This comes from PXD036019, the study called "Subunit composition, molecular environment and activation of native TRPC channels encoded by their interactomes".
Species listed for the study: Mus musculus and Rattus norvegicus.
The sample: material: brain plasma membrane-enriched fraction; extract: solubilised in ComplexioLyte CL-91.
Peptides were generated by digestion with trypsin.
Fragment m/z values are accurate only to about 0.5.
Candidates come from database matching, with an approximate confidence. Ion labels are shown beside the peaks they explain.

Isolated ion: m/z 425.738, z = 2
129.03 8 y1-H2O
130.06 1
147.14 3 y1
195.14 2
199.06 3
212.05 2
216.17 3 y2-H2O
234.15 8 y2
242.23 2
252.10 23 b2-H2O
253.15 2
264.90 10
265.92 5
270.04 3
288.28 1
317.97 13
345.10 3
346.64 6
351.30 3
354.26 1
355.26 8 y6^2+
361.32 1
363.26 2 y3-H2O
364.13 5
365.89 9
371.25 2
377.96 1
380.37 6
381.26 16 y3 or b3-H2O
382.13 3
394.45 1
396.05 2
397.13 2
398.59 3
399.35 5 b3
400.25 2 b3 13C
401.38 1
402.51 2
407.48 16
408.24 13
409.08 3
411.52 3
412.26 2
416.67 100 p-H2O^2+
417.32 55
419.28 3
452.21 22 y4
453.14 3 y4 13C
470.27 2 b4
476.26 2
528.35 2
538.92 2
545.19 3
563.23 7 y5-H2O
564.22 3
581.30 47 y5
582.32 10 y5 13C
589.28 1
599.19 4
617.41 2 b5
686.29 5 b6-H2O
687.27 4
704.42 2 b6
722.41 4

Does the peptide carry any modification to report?
Yes, the peptide is modified: formylation on the N-terminus.

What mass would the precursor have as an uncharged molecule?
849.461 Da; that is (m/z − 1.00728) times 2.

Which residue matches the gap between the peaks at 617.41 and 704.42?
The peaks are 87.01 apart, matching serine (S) with residue mass 87.03.

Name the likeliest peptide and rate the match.
[+27.9949]-LKEAFSK [0.85]

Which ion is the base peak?
m/z 416.67, ion p-H2O^2+, the whole peptide after loss of water.

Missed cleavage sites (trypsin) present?
Yes, 1; the enzyme did not cut after K2.